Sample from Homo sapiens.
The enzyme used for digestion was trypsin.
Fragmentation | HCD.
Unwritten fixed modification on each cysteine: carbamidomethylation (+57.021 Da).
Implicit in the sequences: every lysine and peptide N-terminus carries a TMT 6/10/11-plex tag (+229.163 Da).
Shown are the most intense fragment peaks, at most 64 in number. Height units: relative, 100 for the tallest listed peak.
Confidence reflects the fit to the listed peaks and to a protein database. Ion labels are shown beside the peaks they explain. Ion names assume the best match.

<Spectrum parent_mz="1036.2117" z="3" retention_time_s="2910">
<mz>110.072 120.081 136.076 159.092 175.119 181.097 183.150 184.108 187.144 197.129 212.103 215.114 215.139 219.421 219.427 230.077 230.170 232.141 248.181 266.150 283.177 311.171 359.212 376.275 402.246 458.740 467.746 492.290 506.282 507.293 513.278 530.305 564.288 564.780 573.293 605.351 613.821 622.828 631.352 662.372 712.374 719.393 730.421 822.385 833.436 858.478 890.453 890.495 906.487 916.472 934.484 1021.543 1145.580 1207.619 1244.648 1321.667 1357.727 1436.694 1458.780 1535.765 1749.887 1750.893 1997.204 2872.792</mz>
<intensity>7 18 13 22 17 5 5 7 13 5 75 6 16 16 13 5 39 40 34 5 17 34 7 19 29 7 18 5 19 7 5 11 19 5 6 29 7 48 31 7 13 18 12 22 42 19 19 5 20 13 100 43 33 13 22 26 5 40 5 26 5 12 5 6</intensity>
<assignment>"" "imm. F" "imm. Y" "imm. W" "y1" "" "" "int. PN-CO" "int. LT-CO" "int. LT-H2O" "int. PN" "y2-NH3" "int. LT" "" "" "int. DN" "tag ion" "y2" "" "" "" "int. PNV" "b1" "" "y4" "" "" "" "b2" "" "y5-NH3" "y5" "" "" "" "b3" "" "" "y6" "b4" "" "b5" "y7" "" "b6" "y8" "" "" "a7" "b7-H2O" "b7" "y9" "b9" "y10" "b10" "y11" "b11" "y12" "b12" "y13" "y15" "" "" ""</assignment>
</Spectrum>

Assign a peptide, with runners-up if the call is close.
EFVGGNTPNVLTLVDNWYQVTQGIGR (0.99)

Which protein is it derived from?
Apolipoprotein L2 (APOL2, Q9BQE5), residues 197 to 222.

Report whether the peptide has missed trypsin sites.
Zero.